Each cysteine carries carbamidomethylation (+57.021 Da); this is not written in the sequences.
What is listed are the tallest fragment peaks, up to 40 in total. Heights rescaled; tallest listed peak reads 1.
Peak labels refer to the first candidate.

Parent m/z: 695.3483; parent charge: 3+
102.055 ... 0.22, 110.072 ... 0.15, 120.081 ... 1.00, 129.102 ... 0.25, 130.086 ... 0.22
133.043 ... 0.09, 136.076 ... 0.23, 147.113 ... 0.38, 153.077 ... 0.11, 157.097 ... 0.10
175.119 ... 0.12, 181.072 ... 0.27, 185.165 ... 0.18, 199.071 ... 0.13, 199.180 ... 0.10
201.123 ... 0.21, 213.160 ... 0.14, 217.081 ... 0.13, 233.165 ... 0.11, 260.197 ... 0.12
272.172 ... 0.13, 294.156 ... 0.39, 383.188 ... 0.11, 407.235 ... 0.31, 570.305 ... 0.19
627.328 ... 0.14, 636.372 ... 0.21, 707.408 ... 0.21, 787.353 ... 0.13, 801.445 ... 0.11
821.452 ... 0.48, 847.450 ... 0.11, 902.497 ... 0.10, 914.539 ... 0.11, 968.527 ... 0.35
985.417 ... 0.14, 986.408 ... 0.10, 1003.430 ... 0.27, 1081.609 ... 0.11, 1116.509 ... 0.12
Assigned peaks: 147.113 is y1 | 260.197 is y2 | 636.372 is y5 | 707.408 is y6 | 821.452 is y7 | 968.527 is y8 | 1081.609 is y9 | 181.072 is b1 | 294.156 is b2 | 570.305 is b4 | 627.328 is b5 | 787.353 is b6 | 1003.430 is b8 | 1116.509 is b9 | 129.102 is y1-H2O | 130.086 is y1-NH3 | 985.417 is b8-H2O | 153.077 is a1 | 199.071 is int(SE-H2O) | 217.081 is int(SE) | 102.055 is Imm-E | 110.072 is Imm-H | 120.081 is Imm-F | 133.043 is Imm-C(cam) | 136.076 is Imm-Y
Likeliest peptide: [Carbamyl]-HILYGCSELFNATQFIK (99%)
PTMs: carbamylation on the N-terminus | Chemical formula: C95H142N24O27S | Share of listed intensity explained: 75% | From protein: Sec1 family domain-containing protein 1 (SCFD1, Q8WVM8) | Protein positions: 618-634 | Organism: Homo sapiens | Precursor neutral mass: 2083.023 Da | Order not shown by the fragments: L3-Y4, S7-E8, T13-F15

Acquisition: The sample originates from Homo sapiens. Proteolytic enzyme: trypsin. The method of fragmentation was HCD.